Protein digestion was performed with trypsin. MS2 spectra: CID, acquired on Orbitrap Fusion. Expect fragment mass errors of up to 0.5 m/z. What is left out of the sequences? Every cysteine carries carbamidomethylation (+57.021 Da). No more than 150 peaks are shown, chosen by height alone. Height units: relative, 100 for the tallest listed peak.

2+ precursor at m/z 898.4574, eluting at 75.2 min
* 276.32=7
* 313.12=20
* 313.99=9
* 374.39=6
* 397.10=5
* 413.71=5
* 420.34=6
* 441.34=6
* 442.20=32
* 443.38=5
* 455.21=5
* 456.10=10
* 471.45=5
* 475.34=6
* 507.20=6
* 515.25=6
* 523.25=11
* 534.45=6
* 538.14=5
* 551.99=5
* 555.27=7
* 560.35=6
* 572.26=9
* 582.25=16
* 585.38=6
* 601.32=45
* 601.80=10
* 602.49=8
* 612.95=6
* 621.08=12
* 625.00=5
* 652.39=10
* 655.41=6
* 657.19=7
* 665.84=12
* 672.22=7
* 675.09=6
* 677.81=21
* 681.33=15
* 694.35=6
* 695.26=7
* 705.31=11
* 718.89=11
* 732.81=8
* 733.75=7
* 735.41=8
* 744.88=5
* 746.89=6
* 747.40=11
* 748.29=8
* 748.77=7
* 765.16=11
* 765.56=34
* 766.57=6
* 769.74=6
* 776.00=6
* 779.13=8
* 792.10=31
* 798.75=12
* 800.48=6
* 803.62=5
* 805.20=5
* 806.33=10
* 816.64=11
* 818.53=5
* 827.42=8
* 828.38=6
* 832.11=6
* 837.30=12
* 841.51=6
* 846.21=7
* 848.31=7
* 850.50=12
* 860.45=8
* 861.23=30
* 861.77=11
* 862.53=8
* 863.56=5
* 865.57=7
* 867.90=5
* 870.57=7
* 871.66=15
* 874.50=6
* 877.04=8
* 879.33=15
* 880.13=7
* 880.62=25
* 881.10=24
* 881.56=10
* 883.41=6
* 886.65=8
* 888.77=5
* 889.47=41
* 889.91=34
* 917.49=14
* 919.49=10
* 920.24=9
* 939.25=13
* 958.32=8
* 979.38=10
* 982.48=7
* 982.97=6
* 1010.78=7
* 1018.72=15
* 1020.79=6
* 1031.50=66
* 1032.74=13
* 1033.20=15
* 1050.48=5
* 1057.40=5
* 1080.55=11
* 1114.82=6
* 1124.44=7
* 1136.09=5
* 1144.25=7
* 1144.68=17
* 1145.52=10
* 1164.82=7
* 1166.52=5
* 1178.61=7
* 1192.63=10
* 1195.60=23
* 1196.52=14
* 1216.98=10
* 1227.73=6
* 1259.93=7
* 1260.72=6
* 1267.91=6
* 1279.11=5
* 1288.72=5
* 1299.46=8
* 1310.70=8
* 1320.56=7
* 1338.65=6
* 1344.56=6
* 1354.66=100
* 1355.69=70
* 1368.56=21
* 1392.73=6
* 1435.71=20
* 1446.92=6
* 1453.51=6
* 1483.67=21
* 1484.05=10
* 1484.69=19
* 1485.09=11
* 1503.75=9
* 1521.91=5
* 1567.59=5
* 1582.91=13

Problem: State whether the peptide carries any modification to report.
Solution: No modification to report.

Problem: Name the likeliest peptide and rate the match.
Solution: NVVEPLINGGSDPEVTR
ID confidence: 99%

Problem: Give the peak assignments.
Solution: 313.12 b3, 442.20 b4, 443.38 b4 M+1, 601.32 y5, 652.39 b6, 677.81 y13^2+, 747.40 b7-18, 765.56 b7, 766.57 b7 M+1, 792.10 y15^2+, 860.45 y8, 879.33 b8, 889.47 precursor-18^2+, 917.49 y9, 919.49 b9-17, 1031.50 y10, 1080.55 b11, 1144.68 y11, 1145.52 y11 M+1, 1178.61 b12-17, 1195.60 b12, 1196.52 b12 M+1, 1354.66 y13, 1355.69 y13 M+1, 1483.67 y14, 1503.75 b15-17, 1582.91 y15

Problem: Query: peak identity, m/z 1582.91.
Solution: m/z 1582.91 is labelled y15, which refers to the last 15 residues (VEPLINGGSDPEVTR), charge 1+.